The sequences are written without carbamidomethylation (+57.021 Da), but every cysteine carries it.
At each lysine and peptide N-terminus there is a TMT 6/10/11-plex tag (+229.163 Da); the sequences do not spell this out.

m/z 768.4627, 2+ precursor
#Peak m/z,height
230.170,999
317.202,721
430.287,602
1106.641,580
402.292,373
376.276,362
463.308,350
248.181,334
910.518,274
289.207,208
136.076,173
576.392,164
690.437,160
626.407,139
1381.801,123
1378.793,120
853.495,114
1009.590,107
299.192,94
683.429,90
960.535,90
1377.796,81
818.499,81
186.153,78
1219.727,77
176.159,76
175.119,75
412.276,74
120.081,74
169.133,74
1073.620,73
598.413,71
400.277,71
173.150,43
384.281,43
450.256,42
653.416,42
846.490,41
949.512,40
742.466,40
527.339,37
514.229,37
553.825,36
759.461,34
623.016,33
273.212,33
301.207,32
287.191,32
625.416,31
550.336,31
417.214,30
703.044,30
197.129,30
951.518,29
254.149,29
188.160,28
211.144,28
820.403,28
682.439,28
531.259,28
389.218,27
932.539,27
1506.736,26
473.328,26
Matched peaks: {"whole tag": 230.17, "b1": 317.20, "b2": 430.29, "y8": 1106.64, "a2": 402.29, "y1": 376.28, "y2": 463.31, "y6": 910.52, "a1": 289.21, "immonium Y": 136.08, "y3": 576.39, "y4": 690.44, "b4": 626.41, "y5": 853.50, "y7": 1009.59, "b5": 683.43, "b7": 960.54, "a6": 818.50, "y9": 1219.73, "b2-H2O": 412.28, "int(PV-CO)": 169.13, "b8": 1073.62, "a4": 598.41, "b6": 846.49, "b3": 527.34, "y8++": 553.83, "prec-H2O++": 759.46, "int(PVGY)": 417.21, "int(PV)": 197.13, "int(PVG)": 254.15, "int(LP)": 211.14, "int(PVGYN)": 531.26, "a7": 932.54}
Proposed sequence: SLPVGYNISK
ID confidence: firm, 99%
Other possibilities: -
Modifications: only the fixed ones; Elemental formula: C65[13C]8H120N14[15N]2O19; Monoisotopic mass: 1534.9125 Da; Precursor mass error: -1.1 ppm; Backbone bonds with an ion: 9 of 9; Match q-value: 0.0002; Protein: DNA-directed RNA polymerase III subunit RPC3 (POLR3C, Q9BUI4); Protein positions: 296-305; Protein's organism: Homo sapiens; Precursor neutral mass: 1534.911 Da

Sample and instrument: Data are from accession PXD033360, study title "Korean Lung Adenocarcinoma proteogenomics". This one is from Homo sapiens. Experimental condition: material: lung tissue; clinical group: never-smoker lung adenocarcinoma without EGFR or ALK alteration; extract: tryptic peptides, high-pH reversed-phase fraction, global proteome; fraction: 19. Protein cleavage by trypsin. The instrument was Q Exactive, and the fragmentation method was HCD.